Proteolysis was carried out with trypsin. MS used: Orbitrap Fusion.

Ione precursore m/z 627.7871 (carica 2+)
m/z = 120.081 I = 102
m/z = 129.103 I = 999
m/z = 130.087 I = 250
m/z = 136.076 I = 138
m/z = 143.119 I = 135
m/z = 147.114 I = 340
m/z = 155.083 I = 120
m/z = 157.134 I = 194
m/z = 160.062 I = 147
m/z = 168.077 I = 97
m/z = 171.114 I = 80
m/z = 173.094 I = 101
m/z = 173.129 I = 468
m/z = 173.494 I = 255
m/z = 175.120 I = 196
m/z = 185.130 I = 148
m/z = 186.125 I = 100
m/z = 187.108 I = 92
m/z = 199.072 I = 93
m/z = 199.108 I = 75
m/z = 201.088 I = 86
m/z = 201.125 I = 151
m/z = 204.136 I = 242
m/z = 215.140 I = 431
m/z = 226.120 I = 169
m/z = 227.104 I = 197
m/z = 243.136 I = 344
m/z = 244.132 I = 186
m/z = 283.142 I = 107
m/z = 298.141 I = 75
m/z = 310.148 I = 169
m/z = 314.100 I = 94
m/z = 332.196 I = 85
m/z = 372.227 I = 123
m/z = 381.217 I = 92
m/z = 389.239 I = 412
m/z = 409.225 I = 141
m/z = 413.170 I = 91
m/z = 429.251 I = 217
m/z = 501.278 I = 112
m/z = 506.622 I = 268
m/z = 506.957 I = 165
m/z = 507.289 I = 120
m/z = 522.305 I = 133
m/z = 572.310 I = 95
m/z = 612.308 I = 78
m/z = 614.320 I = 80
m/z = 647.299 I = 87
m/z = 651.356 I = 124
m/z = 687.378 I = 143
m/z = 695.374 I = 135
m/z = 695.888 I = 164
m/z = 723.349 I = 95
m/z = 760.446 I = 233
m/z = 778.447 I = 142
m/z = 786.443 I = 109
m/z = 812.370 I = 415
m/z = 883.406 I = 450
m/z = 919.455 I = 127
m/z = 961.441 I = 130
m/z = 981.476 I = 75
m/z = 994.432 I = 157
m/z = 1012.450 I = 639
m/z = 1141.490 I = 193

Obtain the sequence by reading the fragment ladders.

The precursor m/z of 627.7871 at charge 2+ translates to a neutral mass of 1253.560 Da.

y series, C-terminal residue first, counted from water plus a proton (19.018):
y1 175.120: +156.102 = R
y3 409.225: +234.105 = a gap consistent with A + Y, or F + S, or H + P
y4 522.305: +113.080 = L/I
y5 651.356: +129.051 = E
y6 812.370: +161.014 = C(+58.01)
y7 883.406: +71.036 = A
y8 1012.450: +129.044 = E
y9 1141.490: +129.040 = E
Final y -> MH+: 113.08 = L/I

Partial sequence: LEEAC(+58.01)EL<234.105>R. Read L as L or I.

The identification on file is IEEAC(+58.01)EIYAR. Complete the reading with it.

234.105: YA, 234.100 by calculation
Its calculated mass is 1253.560 Da, and the precursor gives 1253.560.

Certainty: 0.99
Assigned peaks:
mz,ion
136.076,imm(Y)
175.120,y_1
215.140,a_2
243.136,b_2
409.225,y_3
522.305,y_4
651.356,y_5
812.370,y_6
883.406,y_7
994.432,y_8-H2O
1012.450,y_8
1141.490,y_9